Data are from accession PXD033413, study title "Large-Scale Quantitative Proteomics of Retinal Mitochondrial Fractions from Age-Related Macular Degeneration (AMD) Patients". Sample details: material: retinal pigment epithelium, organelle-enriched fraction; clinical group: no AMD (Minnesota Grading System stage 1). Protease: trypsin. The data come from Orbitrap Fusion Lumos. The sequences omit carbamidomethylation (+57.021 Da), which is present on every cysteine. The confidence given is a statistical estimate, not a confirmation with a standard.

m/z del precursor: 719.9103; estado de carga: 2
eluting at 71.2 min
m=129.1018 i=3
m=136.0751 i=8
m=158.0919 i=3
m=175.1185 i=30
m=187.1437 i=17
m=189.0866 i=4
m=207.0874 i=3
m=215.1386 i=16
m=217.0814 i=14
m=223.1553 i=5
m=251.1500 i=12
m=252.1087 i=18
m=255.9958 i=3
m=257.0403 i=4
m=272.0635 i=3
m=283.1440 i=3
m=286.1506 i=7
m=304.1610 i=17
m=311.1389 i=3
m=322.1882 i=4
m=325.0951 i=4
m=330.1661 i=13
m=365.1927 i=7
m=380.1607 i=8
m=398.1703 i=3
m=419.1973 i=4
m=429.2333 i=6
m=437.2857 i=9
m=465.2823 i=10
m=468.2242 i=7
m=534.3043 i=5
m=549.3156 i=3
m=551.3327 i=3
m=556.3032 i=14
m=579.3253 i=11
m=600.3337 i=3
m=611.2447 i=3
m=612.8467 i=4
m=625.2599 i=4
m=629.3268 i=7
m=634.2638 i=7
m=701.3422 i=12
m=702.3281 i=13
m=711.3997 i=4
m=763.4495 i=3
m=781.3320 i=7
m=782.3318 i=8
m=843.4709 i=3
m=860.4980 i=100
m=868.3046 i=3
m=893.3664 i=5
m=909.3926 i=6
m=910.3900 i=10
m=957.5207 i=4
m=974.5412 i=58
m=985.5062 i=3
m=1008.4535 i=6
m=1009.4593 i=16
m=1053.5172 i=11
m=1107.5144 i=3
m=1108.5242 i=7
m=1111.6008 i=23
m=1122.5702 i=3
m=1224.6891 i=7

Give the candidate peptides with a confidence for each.
TLLHNPTLQVFR
Conf.: firm

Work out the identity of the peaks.
| m/z | ion |
|---|---|
| 158.0919 | y1-NH3 |
| 175.1185 | y1 |
| 187.1437 | a2 |
| 215.1386 | b2 |
| 223.1553 | internal LH-CO |
| 251.1500 | internal LH |
| 252.1087 | internal HN |
| 322.1882 | y2 |
| 365.1927 | internal LHN |
| 437.2857 | a4 |
| 465.2823 | b4 |
| 549.3156 | y4 |
| 551.3327 | a5 |
| 556.3032 | y9²⁺ |
| 579.3253 | b5 |
| 612.8467 | y10²⁺ |
| 711.3997 | precursor-NH3²⁺ |
| 763.4495 | y6 |
| 843.4709 | y7-NH3 |
| 860.4980 | y7 |
| 957.5207 | y8-NH3 |
| 974.5412 | y8 |
| 1111.6008 | y9 |
| 1224.6891 | y10 |

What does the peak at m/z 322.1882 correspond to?
m/z 322.1882 is assigned as y2, that is, the last 2 residues (FR), charge 1+.

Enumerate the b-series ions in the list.
b2, b4 and b5.

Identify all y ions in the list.
y1, y2, y4, y6, y7, y8, y9 and y10.

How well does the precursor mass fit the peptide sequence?
The calculated m/z is 719.9119, so the error is -2.2 ppm.